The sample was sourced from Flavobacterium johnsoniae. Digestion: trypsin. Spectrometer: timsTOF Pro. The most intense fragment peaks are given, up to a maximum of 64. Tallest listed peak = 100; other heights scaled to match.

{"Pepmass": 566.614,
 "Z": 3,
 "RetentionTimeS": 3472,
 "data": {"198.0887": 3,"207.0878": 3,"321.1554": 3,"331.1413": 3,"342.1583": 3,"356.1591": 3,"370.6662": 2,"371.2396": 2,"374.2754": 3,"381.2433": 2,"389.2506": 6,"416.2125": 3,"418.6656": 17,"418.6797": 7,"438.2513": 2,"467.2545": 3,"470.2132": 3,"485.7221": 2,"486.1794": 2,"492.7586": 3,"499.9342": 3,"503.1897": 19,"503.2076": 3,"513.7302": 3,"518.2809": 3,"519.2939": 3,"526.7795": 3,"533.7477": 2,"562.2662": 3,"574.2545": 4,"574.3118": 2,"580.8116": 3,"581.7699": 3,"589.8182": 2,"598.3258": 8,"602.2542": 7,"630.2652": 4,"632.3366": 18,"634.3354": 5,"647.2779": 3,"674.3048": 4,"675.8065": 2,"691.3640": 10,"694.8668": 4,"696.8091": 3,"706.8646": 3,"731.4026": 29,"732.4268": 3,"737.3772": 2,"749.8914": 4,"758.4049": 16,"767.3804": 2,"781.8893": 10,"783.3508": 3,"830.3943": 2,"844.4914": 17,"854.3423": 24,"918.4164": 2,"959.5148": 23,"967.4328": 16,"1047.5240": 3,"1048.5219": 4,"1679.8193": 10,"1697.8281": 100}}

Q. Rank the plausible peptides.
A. HSYDVHDLVNETLR [secure]

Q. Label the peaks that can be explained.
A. 207.0878 = b2-H2O, 371.2396 = y3-H2O, 389.2506 = y3, 418.6656 = b7-H2O++, 503.1897 = b4, 533.7477 = b9++, 581.7699 = b10-H2O++, 589.8182 = y10-NH3++, 598.3258 = y10++, 602.2542 = b5, 632.3366 = y5, 696.8091 = b12-H2O++, 731.4026 = y6, 737.3772 = y12++, 844.4914 = y7, 854.3423 = b7, 959.5148 = y8, 967.4328 = b8, 1697.8281 = prec